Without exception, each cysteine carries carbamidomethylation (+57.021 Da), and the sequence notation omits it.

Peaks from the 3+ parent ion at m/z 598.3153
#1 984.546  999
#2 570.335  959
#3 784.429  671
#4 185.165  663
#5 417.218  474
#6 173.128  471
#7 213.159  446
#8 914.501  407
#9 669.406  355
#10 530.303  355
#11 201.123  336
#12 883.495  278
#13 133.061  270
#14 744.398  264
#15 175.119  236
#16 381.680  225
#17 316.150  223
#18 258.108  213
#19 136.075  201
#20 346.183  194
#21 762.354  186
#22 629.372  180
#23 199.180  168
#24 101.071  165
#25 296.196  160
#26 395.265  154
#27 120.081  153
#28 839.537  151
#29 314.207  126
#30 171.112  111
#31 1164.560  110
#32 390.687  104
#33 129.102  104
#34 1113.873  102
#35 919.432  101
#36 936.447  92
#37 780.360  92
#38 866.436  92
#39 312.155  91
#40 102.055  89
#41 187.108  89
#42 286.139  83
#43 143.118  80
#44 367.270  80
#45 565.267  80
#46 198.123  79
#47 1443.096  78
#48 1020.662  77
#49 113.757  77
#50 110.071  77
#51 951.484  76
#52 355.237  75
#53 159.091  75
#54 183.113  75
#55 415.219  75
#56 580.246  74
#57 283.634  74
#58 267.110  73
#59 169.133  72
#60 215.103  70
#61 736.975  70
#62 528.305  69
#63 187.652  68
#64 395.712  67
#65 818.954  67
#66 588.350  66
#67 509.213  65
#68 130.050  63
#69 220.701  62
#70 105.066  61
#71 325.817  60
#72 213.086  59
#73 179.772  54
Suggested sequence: EHLGQNTVGLDVLAGNR
Est. probability: 99%
Also possible: nothing close
PTMs: none
Chemical formula: C75H125N25O26
Calculated monoisotopic mass: 1791.9228 Da
Explained intensity: 27%
Bonds covered: 11 of 16
Organism: Mycobacterium tuberculosis
Precursor neutral mass: 1791.924 Da
Peak assignments:
* 101.07 = imm. Q
* 102.06 = a1
* 110.07 = imm. H
* 175.12 = y1
* 267.11 = b2
* 286.14 = internal GLD
* 346.18 = y3
* 381.68 = b7-H2O++
* 390.69 = b7++
* 417.22 = y4
* 530.30 = y5
* 565.27 = b5
* 629.37 = y6
* 744.40 = y7
* 762.35 = b7-H2O
* 780.36 = b7
* 914.50 = y9
* 919.43 = b9-NH3
* 936.45 = b9
* 1164.56 = b11

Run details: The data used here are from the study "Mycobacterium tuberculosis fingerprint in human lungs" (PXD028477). The study's record names Homo sapiens and Mycobacterium tuberculosis H37Rv. Conditions of this sample: material: exhaled breath condensate; extract: total protein, trypsin digest. The digestion used trypsin. Note that the instrument was Q Exactive HF-X.